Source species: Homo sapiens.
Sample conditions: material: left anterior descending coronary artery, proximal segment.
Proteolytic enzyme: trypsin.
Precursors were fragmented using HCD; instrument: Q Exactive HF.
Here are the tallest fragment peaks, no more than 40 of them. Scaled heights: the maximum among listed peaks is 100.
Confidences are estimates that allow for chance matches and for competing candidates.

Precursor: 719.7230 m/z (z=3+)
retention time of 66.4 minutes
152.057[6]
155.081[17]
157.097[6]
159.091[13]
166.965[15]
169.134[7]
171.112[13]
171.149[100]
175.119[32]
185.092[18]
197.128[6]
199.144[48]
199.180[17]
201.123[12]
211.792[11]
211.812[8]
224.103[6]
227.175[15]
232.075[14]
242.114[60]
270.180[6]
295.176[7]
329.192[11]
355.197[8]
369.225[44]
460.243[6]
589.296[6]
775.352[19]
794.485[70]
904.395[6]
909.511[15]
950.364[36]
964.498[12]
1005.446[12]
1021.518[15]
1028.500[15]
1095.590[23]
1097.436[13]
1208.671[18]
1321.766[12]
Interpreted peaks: W immonium = 159.09; internal-VP-CO = 169.13; internal-VA = 171.11; a2 = 171.15; y1 = 175.12; internal-VP = 197.13; b2 = 199.14; internal-LL-CO = 199.18; internal-LL = 227.18; internal-AC(cam) = 232.08; b3 = 270.18; y3 = 369.23; y7 = 794.49; y8 = 909.51; y9 = 1095.59; y10 = 1208.67; y11 = 1321.77
Putative peptide: VVAC(cam)TSAFLLWDPTKVPPR (confident)
Mods: carbamidomethylation on C4; Formula: C100H157N25O26S; Precursor mass error: +0.9 ppm; Explained intensity: 58%; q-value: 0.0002; Organism: Homo sapiens; Measured neutral mass: 2156.147 Da; Residues the ladder does not order: C4-F8, P13-V16